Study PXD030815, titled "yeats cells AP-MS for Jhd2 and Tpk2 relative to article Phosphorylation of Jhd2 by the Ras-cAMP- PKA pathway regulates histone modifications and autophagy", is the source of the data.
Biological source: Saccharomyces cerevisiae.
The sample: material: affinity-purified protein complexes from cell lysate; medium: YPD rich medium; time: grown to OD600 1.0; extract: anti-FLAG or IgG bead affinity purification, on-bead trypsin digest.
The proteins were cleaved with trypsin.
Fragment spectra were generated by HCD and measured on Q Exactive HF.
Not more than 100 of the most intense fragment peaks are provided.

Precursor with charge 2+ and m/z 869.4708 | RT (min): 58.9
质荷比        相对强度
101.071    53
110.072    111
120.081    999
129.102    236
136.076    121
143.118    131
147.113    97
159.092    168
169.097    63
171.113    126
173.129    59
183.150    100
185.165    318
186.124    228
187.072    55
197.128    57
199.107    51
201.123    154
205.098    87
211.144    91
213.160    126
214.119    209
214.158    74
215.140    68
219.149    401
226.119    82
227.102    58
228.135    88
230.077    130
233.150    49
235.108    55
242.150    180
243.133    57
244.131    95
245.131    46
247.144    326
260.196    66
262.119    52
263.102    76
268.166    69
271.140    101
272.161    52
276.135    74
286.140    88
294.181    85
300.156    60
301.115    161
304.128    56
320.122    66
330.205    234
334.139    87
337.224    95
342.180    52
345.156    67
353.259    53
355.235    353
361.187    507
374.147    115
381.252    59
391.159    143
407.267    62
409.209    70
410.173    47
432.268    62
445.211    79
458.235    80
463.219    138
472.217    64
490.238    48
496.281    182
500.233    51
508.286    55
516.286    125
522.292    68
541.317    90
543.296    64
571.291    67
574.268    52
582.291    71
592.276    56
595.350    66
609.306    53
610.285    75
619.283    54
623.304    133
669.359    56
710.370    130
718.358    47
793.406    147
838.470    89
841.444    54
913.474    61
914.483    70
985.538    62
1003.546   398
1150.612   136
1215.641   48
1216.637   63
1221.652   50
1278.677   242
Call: FVNVGAFPIGIDVDKF [90%]
Modifications: none
Chemical formula: C84H124N18O22
Calculated mass: 1736.9138 Da
From protein: Alpha,alpha-trehalose-phosphate synthase [UDP-forming] 56 kDa subunit (TPS1, Q00764)
Location: 247-262
Taxon: Saccharomyces cerevisiae
Measured neutral mass: 1736.927 Da
Specificity: one end was not made by the enzyme
Labelled peaks:
  294.181 y2+
  409.209 y3+
  623.304 y5+
  793.406 y7+
  1003.546 y9+
  1150.612 y10+
  1221.652 y11+
  1278.677 y12+
  247.144 b2+
  361.187 b3+
  985.538 y9-H2O+
  571.291 b6-NH3+
  718.358 b7-NH3+
  219.149 a2+
  228.135 internal VGA
  268.166 internal PIG
  271.140 internal NVG
  276.135 internal GAF
  286.140 internal GID
  342.180 internal NVGA
  381.252 internal PIGI
  496.281 internal PIGID
  595.350 internal PIGIDV
  120.081 imm F